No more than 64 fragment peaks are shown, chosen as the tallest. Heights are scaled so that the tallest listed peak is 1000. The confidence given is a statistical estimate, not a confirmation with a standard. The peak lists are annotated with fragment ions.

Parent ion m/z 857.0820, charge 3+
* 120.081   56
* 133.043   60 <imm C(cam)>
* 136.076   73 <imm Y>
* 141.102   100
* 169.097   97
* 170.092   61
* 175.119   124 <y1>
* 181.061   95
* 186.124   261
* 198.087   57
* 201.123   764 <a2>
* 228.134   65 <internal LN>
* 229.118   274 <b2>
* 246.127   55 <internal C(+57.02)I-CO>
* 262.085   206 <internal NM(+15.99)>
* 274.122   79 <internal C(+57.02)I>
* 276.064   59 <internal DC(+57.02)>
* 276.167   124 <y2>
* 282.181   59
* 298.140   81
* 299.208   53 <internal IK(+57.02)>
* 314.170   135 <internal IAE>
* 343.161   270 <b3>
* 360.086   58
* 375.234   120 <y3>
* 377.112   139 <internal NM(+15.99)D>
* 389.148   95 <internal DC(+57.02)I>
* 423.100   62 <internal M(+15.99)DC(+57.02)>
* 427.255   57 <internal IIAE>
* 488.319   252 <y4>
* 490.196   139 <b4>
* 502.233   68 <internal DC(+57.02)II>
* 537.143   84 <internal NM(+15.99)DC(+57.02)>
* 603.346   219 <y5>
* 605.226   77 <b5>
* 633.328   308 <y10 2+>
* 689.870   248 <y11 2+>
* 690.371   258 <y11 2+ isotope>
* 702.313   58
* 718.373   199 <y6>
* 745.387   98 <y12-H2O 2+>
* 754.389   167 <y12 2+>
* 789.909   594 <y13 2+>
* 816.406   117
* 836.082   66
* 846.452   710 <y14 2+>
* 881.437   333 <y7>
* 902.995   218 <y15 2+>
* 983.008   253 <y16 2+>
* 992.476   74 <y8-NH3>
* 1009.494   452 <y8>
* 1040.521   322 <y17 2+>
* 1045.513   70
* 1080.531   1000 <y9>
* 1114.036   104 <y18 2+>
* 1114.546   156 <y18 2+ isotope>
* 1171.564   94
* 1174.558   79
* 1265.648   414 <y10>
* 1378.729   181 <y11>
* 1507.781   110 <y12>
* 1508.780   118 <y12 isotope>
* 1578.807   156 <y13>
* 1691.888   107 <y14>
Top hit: DLNM(+15.99)DC(+57.02)IIAEIK(+57.02)AQYDDIVTR
Assignment confidence: 90%
Could also be: -
PTMs: oxidation on M4, carbamidomethylation on C6 and carbamidomethylation on K12; Elemental formula: C108H177N29O39S2; Monoisotopic mass: 2568.2200 Da; Precursor mass error: +1.6 ppm; Matched intensity: 88%; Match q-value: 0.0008

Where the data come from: The origin of the sample is Homo sapiens. Experimental condition: material: laser-microdissected glomeruli from FFPE kidney allograft biopsy. Digestion enzyme: trypsin. Tandem mass spectra were obtained on Orbitrap Fusion Lumos.